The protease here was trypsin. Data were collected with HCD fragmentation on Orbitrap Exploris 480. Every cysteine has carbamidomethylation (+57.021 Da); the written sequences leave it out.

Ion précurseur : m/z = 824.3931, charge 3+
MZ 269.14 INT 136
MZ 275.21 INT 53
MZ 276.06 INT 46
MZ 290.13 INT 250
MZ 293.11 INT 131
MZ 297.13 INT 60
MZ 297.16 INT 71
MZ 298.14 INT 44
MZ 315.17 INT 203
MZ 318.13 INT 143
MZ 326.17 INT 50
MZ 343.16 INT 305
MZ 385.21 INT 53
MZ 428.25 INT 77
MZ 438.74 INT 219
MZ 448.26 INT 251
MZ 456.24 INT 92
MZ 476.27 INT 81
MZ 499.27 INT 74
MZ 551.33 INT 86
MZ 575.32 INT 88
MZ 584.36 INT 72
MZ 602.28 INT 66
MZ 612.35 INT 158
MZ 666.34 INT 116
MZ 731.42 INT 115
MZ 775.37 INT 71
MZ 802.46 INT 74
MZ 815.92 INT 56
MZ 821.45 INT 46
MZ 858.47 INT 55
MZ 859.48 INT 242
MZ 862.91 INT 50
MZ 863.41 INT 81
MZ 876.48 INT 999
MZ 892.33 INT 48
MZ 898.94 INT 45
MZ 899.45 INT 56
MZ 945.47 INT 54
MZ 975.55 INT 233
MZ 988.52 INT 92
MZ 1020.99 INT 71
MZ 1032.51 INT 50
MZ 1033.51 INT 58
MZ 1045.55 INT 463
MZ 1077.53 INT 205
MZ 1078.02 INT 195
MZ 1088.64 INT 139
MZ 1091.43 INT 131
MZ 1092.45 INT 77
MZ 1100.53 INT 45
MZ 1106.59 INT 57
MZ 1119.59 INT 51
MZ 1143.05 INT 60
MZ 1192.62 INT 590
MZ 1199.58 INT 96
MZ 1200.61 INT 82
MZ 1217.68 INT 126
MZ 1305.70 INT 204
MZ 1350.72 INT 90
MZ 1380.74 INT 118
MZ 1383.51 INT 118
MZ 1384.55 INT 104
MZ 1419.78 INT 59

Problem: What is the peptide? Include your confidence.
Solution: WMLDECGAQYEIVPIDFEKK
Conf.: secure, 99%

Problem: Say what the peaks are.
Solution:
* 275.21 = y2
* 551.33 = y4
* 666.34 = y5
* 876.48 = y7
* 438.74 = y7++
* 975.55 = y8
* 1088.64 = y9
* 1217.68 = y10
* 1380.74 = y11
* 898.94 = y15++
* 1020.99 = y17++
* 1077.53 = y18++
* 1143.05 = y19++
* 318.13 = b2
* 892.33 = b7
* 1091.43 = b9
* 858.47 = y7-H2O
* 290.13 = a2
* 326.17 = int. PID
* 602.28 = int. PIDFE
* 899.45 = y15++ isotope